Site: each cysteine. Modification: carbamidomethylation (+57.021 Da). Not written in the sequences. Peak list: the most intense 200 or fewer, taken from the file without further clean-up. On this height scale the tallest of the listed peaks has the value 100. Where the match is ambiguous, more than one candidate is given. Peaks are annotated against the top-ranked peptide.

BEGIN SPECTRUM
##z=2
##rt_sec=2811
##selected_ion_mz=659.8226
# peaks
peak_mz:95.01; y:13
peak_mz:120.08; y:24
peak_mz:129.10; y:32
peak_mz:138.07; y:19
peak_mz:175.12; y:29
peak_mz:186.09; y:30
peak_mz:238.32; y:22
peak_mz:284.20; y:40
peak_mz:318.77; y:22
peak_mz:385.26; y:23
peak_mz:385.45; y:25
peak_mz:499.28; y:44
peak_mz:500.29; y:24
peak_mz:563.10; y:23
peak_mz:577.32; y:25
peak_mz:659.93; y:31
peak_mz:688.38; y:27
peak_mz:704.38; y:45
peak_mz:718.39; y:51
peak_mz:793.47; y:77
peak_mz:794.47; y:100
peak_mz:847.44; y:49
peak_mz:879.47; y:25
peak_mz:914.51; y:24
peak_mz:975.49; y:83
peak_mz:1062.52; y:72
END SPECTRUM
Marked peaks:
175.12  y1
385.26  y3
718.39  y6
847.44  y7
975.49  y9
1062.52  y10
186.09  b3
120.08  immonium F
Candidates:
#1 GGAASGAEGFEPLR (prob. 99%)
Modified residues: none
Elemental formula: C56H87N17O20
Mass error: -0.5 ppm
Intensity explained: 37%
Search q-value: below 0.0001

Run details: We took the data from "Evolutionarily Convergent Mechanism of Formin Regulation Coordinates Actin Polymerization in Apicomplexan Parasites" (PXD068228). Biological source: Toxoplasma gondii ME49. Conditions of this sample: strain: ME49; extract: in-gel tryptic digest. The protein sample was treated with trypsin for digestion. Measurements were performed with Orbitrap Eclipse as the instrument.